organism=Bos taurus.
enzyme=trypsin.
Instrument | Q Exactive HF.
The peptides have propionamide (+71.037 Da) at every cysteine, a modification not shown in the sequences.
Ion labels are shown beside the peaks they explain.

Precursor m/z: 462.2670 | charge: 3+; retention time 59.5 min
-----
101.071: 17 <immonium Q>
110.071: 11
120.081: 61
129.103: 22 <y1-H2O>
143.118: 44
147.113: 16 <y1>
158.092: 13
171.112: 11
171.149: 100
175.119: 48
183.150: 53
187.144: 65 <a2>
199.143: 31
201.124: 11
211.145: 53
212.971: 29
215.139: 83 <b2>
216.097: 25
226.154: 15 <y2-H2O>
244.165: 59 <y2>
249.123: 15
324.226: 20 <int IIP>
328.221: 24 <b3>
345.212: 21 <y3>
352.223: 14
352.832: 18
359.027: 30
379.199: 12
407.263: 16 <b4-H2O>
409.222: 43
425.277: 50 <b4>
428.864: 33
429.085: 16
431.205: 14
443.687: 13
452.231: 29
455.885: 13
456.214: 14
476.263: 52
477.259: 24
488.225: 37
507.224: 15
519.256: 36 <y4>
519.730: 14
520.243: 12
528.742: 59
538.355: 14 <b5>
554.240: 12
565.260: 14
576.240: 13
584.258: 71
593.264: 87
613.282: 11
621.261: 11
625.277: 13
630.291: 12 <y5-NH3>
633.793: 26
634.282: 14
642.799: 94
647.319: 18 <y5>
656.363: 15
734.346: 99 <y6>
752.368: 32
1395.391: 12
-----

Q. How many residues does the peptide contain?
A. Residue count: 12.

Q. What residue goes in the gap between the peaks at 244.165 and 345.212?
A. Observed 101.047, residue mass 101.048, matched to threonine (T).

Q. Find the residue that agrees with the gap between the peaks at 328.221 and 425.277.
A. The gap equals 97.056 and corresponds to proline (P), which has a residue mass of 97.053.

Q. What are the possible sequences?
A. TIIPLISQCTPK
Conf.: almost certain
Also possible: n/a

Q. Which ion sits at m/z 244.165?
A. The ion at m/z 244.165 is y2, corresponding to the last 2 residues (PK), charge 1+.